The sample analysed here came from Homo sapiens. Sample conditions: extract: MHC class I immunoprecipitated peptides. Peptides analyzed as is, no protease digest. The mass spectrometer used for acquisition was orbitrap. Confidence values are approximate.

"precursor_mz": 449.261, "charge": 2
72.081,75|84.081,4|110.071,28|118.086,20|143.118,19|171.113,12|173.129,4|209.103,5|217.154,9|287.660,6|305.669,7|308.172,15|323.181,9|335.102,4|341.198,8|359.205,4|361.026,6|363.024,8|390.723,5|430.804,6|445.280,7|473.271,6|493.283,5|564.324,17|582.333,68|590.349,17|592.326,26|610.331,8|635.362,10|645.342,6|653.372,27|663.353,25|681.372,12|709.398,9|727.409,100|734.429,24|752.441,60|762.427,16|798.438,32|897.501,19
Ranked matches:
1) VAHGKSTVV	98%
Modified residues: none
Calculated monoisotopic mass: 896.5080 Da
Bonds covered: 6 of 8
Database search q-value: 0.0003
Stretches of unproven order: G4-K5, S6-T7
Explained peaks:
immonium V 72.081
immonium K-NH3 84.081
immonium H 110.071
y1 118.086
a2 143.118
b2 171.113
AH internal 209.103
y2 217.154
b3 308.172
HGK internal 323.181
b8++ 390.723
b5 493.283
y6 590.349
a7 653.372
b7-H2O 663.353
b7 681.372
y7-H2O 709.398
y7 727.409
b8-H2O 762.427
y8 798.438